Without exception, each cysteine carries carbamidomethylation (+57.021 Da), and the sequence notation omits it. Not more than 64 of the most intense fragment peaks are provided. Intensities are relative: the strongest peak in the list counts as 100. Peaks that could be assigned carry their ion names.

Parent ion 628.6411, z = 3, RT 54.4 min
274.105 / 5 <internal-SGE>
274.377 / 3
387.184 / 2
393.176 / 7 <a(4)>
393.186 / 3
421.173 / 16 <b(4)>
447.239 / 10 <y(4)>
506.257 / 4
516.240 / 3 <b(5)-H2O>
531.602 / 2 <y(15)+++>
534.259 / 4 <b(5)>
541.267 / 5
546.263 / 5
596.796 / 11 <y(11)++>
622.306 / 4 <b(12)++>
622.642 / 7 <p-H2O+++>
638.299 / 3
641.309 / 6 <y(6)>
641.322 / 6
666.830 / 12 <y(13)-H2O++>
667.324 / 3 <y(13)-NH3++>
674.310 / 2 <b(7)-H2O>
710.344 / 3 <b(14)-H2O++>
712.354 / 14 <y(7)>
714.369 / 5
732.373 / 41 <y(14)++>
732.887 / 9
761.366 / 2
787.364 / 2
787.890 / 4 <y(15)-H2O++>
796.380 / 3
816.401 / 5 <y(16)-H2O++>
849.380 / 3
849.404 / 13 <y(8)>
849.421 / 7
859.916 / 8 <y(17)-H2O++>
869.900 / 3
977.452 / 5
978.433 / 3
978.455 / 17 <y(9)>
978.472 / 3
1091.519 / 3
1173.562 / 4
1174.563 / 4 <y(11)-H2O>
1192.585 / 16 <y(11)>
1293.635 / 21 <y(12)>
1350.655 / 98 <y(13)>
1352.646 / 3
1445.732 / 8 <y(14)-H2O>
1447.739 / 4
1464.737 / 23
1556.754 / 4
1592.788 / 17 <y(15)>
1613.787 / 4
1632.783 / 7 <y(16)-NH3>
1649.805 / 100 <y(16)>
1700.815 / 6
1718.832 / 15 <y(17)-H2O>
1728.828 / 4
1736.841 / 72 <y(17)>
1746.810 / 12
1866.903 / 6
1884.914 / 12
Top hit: FSGEIGTTIEHAGHGGWK
Confidence: 99%
Molecular formula: C84H122N24O26 | Theoretical neutral mass: 1882.8962 Da | Mass error: +2.8 ppm | Share of listed intensity explained: 77% | Backbone bonds with an ion: 12 of 17 | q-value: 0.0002 | Order not shown by the fragments: T8-I9, G13-H14, G15-K18

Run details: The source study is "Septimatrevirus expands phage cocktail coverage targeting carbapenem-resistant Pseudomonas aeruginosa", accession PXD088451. Enzyme used for proteolysis: trypsin. What were the spectra measured on? timsTOF HT.